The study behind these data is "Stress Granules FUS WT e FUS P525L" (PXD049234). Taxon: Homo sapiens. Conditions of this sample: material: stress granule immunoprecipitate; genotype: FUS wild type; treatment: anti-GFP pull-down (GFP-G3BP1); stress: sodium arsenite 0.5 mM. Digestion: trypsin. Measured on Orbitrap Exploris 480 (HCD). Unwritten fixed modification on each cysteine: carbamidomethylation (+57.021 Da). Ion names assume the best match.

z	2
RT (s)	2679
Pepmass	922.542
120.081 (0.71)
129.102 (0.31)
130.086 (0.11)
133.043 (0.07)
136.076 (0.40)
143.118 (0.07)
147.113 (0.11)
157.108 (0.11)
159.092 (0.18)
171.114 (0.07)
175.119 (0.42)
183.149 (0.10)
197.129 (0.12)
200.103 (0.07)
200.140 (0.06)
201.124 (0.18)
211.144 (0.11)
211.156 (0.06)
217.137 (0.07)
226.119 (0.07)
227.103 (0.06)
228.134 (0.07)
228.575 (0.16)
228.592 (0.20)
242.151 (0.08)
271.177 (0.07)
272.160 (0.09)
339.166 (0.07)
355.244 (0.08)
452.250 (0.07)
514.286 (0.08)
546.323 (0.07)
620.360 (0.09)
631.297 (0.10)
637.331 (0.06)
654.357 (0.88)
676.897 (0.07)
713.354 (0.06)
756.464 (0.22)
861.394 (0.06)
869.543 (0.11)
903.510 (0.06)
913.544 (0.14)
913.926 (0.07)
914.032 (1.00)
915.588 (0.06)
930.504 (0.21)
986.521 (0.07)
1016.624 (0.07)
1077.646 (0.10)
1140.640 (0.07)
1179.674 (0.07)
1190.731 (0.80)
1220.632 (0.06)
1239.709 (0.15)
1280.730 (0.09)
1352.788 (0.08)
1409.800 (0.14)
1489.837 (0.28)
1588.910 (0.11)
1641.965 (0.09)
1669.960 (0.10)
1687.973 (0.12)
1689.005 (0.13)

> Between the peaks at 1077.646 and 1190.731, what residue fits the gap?
Gap of 113.085 observed, consistent with residue mass 113.084 for leucine or isoleucine (L/I).

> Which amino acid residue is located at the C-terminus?
The residue is arginine (R).

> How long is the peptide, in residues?
16 amino acid residues.

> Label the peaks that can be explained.
120.08 (imm(F)) | 136.08 (imm(Y)) | 157.11 (y1-H2O) | 175.12 (y1) | 183.15 (internal PL-CO) | 197.13 (internal VP) | 211.14 (internal PL) | 271.18 (y2-NH3) | 355.24 (b3) | 514.29 (b9++) | 620.36 (b11++) | 637.33 (b6-NH3) | 654.36 (b6) | 676.90 (b12++) | 913.54 (precursor-H2O++) | 914.03 (precursor-NH3++) | 930.50 (b8) | 1077.65 (y9) | 1140.64 (b10) | 1190.73 (y10) | 1239.71 (b11) | 1352.79 (b12) | 1409.80 (b13) | 1489.84 (y13) | 1588.91 (y14) | 1641.97 (a15) | 1669.96 (b15) | 1687.97 (y15)

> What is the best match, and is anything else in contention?
RVVPSDLYPLVLGFLR
Certainty: very high
Likely co-fragmented peptide: LGFFTTYFLPLANTLK, charge 2, m/z 923.51; its peaks: 147.11 (y1) | 171.11 (b2) | 546.32 (y5) | 756.46 (y7) | 869.54 (y8) | 1179.67 (y10) | 1280.73 (y11)